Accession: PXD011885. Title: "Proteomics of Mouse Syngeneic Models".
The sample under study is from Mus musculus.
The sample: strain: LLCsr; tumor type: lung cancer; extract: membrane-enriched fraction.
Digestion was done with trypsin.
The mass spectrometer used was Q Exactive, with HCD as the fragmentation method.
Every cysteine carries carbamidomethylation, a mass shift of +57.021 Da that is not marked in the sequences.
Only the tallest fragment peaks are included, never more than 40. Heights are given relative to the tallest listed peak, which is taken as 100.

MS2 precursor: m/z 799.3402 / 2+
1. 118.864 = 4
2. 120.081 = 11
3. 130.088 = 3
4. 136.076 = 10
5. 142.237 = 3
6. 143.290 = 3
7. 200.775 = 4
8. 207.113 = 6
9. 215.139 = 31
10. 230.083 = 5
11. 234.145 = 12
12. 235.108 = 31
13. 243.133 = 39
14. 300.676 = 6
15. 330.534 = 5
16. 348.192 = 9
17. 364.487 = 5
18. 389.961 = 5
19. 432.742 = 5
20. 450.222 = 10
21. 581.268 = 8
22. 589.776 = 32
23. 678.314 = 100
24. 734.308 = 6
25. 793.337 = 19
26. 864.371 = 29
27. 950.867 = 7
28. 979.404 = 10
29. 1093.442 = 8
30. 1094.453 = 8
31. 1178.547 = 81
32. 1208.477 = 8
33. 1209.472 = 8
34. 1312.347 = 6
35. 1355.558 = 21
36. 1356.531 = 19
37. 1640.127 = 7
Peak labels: y2 234.145, y4 450.222, y5 581.268, y6 678.314, y7 793.337, y8 864.371, y9 979.404, y10 1093.442, y11 1208.477, y12 1355.558, b2 243.133, b6 734.308, y1-NH3 130.088, a2 215.139, immonium F 120.081, y10+i 1094.453, y11+i 1209.472
Leading candidate: IEFDNDADPMSESK [very high]
Mods: none
Formula: C66H100N16O28S
Monoisotopic mass: 1596.6614 Da
Share of listed intensity explained: 57%
Backbone bonds with an ion: 10 of 13